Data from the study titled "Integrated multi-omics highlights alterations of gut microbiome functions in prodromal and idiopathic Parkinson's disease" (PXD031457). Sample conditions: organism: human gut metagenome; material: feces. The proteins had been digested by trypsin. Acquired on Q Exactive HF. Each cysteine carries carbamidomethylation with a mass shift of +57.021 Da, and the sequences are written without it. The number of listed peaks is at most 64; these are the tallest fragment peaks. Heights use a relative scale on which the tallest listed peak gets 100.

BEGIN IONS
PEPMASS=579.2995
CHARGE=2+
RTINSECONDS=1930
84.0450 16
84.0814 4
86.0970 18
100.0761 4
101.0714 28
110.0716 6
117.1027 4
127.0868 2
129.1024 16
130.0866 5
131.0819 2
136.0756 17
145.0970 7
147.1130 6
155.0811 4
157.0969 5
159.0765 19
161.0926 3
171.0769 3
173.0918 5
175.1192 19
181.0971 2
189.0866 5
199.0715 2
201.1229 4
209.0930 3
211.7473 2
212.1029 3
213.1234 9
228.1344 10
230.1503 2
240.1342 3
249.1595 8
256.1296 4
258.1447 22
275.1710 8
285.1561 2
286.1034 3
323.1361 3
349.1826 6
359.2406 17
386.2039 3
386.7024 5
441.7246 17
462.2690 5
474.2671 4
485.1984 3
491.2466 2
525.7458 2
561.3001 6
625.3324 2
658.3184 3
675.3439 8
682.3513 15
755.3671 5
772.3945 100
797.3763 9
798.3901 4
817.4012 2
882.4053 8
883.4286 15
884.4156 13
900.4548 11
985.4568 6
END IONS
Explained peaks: 175.1192 y1 +R; 359.2406 y3 +AI; 474.2671 y4 +D; 561.3001 y5 +S; 675.3439 y6 +N; 772.3945 y7 +P; 386.7024 y7^2; 900.4548 y8 +Q; 159.0765 b2 +TG; 258.1447 b3 +V; 386.2039 b4 +Q; 658.3184 y6-NH3; 755.3671 y7-NH3; 883.4286 y8-NH3; 441.7246 y8-H2O^2; 240.1342 b3-H2O; 131.0819 a2; 230.1503 a3; 129.1024 int(GV-CO); 157.0969 int(GV); 212.1029 int(PN); 228.1344 int(VQ); 285.1561 int(GVQ); 485.1984 int(PNSDA); 84.0450 immonium Q-NH3; 86.0970 immonium L/I; 101.0714 immonium Q
Call: TGVQPNSDAIR
Reliability: 99%
Modified residues: none; Monoisotopic mass: 1156.5836 Da; Intensity explained: 65%; Backbone bonds with an ion: 8 of 10; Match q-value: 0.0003; Order not shown by the fragments: T1-G2, A9-I10